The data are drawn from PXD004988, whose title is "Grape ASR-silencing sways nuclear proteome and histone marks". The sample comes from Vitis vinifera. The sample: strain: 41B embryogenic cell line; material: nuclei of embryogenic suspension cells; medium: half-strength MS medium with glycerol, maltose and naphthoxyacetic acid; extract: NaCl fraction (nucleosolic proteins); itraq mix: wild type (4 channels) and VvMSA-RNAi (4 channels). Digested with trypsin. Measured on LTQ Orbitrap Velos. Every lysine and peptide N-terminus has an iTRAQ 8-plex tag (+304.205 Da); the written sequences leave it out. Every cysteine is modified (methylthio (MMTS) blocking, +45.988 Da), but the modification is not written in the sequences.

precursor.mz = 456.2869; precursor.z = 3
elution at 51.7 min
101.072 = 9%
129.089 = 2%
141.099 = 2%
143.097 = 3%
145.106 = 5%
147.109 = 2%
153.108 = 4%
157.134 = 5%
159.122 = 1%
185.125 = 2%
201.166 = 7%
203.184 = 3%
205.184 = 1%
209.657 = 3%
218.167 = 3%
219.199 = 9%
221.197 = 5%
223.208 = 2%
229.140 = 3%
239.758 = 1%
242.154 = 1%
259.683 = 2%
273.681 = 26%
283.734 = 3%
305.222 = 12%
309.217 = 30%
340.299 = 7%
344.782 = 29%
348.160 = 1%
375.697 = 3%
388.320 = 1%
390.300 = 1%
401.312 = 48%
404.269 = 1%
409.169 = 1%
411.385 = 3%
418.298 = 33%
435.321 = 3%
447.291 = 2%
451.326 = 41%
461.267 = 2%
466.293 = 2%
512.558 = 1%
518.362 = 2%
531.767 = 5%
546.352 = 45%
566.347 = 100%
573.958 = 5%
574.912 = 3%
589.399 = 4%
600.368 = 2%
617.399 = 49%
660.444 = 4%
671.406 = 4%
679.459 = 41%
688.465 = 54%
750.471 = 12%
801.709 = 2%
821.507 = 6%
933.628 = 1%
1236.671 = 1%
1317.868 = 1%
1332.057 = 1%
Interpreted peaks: y2 +DK = 566.35; y4 +AL = 750.47; y5 +A = 821.51; b1 +L = 418.30; b2 +Q = 546.35; b3 +A = 617.40; b3-17 = 600.37; b4-17 = 671.41; a1 = 390.30; a2 = 518.36; a3 = 589.40; internal AL-28 = 157.13; internal AL = 185.13; imm. Q = 101.07
Rank 1: LQAALDK
Conf.: 95%
PTMs: only the fixed ones; Elemental formula: C47[13C]14H107N15[15N]2O17; Theoretical neutral mass: 1365.8441 Da; Precursor mass error: -3.8 ppm; Cleavages seen: 4 of 6; Observed mass: 1365.839 Da